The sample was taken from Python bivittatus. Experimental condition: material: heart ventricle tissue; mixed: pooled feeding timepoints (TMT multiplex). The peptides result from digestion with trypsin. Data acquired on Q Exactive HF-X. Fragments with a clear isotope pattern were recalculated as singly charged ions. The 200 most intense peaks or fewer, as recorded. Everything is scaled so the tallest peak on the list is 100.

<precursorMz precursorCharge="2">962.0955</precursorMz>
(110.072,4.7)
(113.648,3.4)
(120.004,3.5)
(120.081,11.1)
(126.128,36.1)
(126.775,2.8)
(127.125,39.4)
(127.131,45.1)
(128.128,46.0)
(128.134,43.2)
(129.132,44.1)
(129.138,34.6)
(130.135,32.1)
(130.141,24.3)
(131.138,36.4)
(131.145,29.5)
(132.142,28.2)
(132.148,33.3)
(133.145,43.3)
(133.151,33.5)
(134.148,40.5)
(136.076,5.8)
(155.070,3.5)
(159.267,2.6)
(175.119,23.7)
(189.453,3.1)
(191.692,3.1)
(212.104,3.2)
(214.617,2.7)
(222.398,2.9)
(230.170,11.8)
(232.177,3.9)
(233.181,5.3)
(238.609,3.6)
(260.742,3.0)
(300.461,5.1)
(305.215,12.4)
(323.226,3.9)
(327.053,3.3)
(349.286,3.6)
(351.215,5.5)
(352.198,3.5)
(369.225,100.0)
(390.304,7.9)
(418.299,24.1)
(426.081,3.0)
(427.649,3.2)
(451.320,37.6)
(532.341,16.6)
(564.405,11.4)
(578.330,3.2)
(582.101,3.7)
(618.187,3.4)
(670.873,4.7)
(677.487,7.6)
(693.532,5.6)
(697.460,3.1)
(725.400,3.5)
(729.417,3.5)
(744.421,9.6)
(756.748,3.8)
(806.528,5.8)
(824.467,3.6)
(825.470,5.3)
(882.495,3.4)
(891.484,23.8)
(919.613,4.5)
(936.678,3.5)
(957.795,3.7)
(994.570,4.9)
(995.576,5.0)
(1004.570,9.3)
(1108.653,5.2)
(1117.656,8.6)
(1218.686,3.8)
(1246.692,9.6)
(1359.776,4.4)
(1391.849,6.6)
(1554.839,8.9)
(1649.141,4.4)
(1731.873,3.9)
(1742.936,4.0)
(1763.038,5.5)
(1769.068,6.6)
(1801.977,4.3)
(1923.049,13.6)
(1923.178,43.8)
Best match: [TMTpro]-LNPDFLIEIIK[TMTpro] (0.99)
Formula: C79[13C]14H153N15[15N]4O23
Precursor error: +1.4 ppm
Matched intensity: 71%
Backbone bonds with an ion: 9 of 10
Organism: Python bivittatus
Ions assigned:
120.081 → imm(F)
126.128 → reporter ion
127.125 → reporter ion
127.131 → reporter ion
128.128 → reporter ion
128.134 → reporter ion
129.132 → reporter ion
129.138 → reporter ion
130.135 → reporter ion
130.141 → reporter ion
131.138 → reporter ion
131.145 → reporter ion
132.142 → reporter ion
132.148 → reporter ion
133.145 → reporter ion
133.151 → reporter ion
134.148 → reporter ion
305.215 → tag ion
390.304 → a(1)
418.299 → b(1)
451.320 → y(1)
532.341 → b(2)
564.405 → y(2)
677.487 → y(3)
744.421 → b(4)
806.528 → y(4)
891.484 → b(5)
919.613 → y(5)
1004.570 → b(6)
1117.656 → b(7)
1246.692 → b(8)
1359.776 → b(9)
1391.849 → y(9)
1923.178 → parent